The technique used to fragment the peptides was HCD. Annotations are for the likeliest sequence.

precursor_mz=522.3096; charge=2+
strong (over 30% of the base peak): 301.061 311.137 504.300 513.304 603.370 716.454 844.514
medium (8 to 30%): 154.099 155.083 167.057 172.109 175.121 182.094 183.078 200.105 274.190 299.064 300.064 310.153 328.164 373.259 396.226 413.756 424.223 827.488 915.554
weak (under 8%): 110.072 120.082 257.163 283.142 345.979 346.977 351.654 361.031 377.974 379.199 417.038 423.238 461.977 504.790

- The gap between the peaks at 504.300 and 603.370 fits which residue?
  The spacing comes out at 99.070. That corresponds to valine (V), residue mass 99.068.

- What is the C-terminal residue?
  The residue is arginine (R).

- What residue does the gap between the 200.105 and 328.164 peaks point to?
  They sit 128.059 apart, and that matches glutamine (Q) (residue mass 128.059).

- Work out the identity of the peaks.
  m/z 172.109: a2
m/z 175.121: y1
m/z 182.094: b2-H2O
m/z 183.078: b2-NH3
m/z 200.105: b2
m/z 257.163: y2-NH3
m/z 274.190: y2
m/z 310.153: b3-H2O
m/z 311.137: b3-NH3
m/z 328.164: b3
m/z 373.259: y3
m/z 423.238: b4-H2O
m/z 424.223: b4-NH3
m/z 504.300: y4
m/z 513.304: p-H2O^2
m/z 603.370: y5
m/z 716.454: y6
m/z 827.488: y7-NH3
m/z 844.514: y7
m/z 915.554: y8

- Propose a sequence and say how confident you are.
  QAQLVMVVR (confidence 99%)

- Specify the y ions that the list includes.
  y1, y2, y3, y4, y5, y6, y7 and y8.

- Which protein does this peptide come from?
  Mitochondrial import inner membrane translocase subunit TIM44 (TIMM44, O43615), residues 394 to 402.

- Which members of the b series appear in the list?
  b2 and b3.

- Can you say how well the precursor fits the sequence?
  The m/z should be 522.3051 in theory, so the error is +8.5 ppm.